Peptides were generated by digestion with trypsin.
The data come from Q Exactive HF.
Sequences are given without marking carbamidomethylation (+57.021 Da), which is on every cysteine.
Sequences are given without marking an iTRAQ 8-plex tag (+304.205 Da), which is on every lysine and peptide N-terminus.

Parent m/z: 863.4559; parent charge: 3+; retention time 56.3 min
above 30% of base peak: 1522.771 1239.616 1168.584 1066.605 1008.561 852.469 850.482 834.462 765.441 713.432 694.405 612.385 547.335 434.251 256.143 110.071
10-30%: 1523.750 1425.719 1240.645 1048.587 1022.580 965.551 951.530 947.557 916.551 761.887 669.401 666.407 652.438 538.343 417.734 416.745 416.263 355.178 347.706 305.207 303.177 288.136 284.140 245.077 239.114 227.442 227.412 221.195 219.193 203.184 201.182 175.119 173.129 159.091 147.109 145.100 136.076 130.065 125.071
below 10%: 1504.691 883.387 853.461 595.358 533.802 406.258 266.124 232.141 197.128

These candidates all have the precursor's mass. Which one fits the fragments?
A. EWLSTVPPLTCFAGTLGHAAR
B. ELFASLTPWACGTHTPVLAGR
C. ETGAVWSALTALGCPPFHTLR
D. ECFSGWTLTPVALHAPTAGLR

Choose B, ELFASLTPWACGTHTPVLAGR. Matching b and y ions: 4 for A, 21 for B, 2 for C and 4 for D.

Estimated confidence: 99%
Explained peaks:
imm(H): 110.071
imm(W): 159.091
y1: 175.119
PV internal: 197.128
y2: 232.141
TH internal: 239.114
PW-28 internal: 256.143
PW internal: 284.140
y3: 303.177
PWA internal: 355.178
a1: 406.258
y4: 416.263
y8-18(2+): 416.745
b1: 434.251
b2: 547.335
y6-17: 595.358
y6: 612.385
a3: 666.407
b3: 694.405
y7: 713.432
y14(2+): 761.887
b4: 765.441
b5-18: 834.462
y8: 850.482
b5: 852.469
b6-18: 947.557
y9: 951.530
b6: 965.551
y10: 1008.561
b7-18: 1048.587
b7: 1066.605
y11: 1168.584
y12: 1239.616
y13: 1425.719
y14: 1522.771